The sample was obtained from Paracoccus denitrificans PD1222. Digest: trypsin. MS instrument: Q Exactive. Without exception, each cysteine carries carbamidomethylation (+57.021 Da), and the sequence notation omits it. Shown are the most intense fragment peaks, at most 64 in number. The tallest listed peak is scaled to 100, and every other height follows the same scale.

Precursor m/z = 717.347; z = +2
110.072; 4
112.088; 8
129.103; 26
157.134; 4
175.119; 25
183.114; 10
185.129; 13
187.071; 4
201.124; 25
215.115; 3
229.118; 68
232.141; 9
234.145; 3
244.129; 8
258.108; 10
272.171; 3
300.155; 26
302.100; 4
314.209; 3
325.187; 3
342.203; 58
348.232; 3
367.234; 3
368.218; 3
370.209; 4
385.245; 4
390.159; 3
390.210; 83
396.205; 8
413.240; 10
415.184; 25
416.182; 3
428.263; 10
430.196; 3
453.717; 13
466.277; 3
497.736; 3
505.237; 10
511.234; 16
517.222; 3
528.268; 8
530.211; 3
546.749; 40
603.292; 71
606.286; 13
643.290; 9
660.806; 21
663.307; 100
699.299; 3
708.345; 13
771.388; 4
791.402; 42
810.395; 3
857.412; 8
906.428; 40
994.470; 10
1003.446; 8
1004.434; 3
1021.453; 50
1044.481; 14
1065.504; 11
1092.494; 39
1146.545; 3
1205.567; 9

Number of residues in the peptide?
The peptide has 14 residues.

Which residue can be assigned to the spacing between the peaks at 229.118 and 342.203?
Gap of 113.085 observed, consistent with residue mass 113.084 for leucine or isoleucine (L/I).

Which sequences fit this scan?
#1 LDLADDKGTDGTGR | almost certain, 99%

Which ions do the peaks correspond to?
175.119,y1
232.141,y2
390.210,y4
505.237,y5
606.286,y6
663.307,y7
791.402,y8
396.205,y8^2
906.428,y9
453.717,y9^2
1021.453,y10
511.234,y10^2
1092.494,y11
546.749,y11^2
1205.567,y12
603.292,y12^2
660.806,y13^2
229.118,b2
342.203,b3
413.240,b4
528.268,b5
643.290,b6
771.388,b7
1044.481,b10
215.115,y2-NH3
1003.446,y10-H2O
1004.434,y10-NH3
810.395,b8-H2O
201.124,a2
314.209,a3
385.245,a4
708.345,parent-H2O^2
157.134,int(LA-CO)
185.129,int(LA)
187.071,int(AD)
244.129,int(DK)
300.155,int(DLA)
302.100,int(ADD)
415.184,int(DLAD)
430.196,int(ADDK)
112.088,imm. R-NH3